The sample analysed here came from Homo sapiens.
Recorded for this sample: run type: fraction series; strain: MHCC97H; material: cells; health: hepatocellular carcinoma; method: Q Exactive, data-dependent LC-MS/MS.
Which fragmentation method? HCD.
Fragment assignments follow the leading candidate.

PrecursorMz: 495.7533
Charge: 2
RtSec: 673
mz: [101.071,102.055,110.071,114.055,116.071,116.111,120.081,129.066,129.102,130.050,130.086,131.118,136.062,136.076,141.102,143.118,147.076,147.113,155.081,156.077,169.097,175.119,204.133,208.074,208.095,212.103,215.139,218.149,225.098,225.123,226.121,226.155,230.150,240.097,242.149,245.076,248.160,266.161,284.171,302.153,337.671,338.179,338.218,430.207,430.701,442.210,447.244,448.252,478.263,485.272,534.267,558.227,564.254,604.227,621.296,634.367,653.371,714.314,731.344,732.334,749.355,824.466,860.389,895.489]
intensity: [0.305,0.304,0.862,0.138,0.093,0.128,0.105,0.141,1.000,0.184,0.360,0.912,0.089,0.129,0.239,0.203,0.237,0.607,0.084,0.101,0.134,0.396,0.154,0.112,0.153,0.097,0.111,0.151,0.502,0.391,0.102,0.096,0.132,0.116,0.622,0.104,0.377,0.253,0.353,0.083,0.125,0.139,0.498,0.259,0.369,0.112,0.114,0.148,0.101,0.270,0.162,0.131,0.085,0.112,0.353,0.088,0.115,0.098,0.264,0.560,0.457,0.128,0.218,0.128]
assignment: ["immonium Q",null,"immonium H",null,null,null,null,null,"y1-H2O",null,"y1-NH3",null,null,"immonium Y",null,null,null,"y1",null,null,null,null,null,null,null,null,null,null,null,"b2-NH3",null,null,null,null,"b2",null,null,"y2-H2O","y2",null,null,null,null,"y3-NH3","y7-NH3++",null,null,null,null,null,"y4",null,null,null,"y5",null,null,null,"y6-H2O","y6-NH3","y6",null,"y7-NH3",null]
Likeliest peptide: LQQSSYHK [99%]
PTMs: none
Molecular formula: C43H67N13O14
Monoisotopic mass: 989.4930 Da
Bonds covered: 5 of 7
Taxon: Homo sapiens
Measured neutral mass: 989.492 Da